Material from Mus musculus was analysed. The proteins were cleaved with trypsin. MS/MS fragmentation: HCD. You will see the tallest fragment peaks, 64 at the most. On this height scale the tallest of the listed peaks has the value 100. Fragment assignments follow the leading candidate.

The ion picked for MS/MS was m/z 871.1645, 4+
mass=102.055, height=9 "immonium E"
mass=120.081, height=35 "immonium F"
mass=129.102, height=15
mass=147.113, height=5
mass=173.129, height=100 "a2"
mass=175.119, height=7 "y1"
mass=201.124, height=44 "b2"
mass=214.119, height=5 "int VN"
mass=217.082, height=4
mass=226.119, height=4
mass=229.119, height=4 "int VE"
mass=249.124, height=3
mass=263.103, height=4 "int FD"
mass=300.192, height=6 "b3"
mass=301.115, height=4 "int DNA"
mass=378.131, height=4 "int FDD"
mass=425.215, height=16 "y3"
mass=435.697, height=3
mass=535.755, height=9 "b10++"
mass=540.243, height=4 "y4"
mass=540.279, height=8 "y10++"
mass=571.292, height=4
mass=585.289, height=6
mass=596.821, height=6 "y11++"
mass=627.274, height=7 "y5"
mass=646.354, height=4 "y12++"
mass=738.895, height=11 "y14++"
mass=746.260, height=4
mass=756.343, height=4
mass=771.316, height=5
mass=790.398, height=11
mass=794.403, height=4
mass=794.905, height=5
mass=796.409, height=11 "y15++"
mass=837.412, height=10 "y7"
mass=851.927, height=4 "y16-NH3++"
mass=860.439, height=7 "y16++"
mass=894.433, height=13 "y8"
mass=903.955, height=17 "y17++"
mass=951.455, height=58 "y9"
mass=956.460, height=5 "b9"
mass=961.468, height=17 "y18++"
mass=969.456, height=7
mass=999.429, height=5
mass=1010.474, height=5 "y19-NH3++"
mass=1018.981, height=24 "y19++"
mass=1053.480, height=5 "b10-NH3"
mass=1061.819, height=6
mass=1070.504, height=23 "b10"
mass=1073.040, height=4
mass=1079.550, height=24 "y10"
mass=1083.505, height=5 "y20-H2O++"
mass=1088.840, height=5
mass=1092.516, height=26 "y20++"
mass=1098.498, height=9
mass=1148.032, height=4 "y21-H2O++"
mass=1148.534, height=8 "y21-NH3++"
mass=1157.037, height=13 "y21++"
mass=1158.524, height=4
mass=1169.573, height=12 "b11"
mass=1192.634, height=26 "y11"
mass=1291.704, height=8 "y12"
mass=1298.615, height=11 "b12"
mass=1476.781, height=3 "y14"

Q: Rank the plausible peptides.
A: SIVNNGHSFNVEFDDSQDNAVLKGGPLSDSYR, 99%